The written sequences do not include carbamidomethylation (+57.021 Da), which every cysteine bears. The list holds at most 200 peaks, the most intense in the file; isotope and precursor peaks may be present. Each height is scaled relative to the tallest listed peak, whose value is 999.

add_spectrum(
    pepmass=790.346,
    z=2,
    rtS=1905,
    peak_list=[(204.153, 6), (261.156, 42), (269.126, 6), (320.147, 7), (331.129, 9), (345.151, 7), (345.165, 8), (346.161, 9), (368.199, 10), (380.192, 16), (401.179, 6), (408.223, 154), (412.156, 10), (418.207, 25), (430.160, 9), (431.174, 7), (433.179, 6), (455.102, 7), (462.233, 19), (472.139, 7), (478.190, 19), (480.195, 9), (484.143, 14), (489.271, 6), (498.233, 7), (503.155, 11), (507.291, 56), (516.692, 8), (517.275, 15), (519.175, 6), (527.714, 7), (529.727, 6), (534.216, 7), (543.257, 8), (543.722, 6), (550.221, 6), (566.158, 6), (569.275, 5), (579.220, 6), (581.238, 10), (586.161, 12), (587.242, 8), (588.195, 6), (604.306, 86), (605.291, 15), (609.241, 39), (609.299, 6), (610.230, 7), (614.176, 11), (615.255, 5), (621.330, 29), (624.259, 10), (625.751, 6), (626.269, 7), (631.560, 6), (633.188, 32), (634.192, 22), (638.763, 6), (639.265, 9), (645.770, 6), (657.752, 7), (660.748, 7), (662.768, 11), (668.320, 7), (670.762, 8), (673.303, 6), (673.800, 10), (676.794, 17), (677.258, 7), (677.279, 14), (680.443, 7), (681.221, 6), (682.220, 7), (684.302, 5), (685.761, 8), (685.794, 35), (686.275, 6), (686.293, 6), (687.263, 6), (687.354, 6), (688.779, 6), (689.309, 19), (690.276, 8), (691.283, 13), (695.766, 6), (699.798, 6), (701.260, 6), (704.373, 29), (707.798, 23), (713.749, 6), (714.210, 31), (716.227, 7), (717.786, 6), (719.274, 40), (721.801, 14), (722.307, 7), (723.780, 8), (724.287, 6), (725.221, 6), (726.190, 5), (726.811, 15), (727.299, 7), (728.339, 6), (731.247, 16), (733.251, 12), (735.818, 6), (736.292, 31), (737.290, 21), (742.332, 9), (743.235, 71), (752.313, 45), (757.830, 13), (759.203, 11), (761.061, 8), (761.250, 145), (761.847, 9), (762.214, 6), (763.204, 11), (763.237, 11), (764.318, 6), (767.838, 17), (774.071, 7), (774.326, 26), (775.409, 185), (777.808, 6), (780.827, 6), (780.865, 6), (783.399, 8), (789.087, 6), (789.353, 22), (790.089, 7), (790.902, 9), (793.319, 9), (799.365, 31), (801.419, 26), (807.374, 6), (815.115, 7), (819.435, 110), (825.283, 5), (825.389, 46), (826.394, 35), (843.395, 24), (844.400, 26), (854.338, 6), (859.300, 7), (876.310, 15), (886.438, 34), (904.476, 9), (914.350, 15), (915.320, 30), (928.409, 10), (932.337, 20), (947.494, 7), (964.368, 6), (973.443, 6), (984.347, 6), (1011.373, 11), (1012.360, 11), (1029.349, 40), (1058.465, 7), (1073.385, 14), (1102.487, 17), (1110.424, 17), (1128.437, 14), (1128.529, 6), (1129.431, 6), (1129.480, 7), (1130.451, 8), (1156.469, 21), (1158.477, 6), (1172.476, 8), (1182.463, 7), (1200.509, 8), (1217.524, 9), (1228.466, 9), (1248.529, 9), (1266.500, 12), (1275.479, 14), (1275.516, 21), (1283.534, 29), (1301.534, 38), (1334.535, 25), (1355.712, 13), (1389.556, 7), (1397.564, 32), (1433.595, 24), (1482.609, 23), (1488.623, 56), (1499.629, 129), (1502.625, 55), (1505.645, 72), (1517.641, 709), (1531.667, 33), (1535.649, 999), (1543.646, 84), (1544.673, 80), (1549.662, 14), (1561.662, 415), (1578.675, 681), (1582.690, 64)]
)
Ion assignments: none
Best hit: not identified

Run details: The sample derives from Caulobacter vibrioides NA1000. The sample: strain: NA1000; medium: PYE. The protein sample was treated with trypsin for digestion. Spectra from timsTOF Pro.